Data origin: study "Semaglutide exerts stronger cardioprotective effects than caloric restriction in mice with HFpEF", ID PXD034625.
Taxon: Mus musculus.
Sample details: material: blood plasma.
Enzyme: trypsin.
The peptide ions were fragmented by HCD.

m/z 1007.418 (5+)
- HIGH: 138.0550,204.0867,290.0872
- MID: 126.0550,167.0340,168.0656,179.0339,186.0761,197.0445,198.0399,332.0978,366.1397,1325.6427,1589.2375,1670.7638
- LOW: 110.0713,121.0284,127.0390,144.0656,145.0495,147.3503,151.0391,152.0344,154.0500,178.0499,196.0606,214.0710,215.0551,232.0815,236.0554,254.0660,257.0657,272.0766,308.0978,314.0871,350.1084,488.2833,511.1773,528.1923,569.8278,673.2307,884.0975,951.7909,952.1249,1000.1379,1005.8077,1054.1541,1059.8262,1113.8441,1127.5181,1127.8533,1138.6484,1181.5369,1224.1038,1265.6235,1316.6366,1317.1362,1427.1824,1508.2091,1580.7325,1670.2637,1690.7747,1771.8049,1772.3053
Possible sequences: no peptide assigned
Neutral mass: 5032.054 Da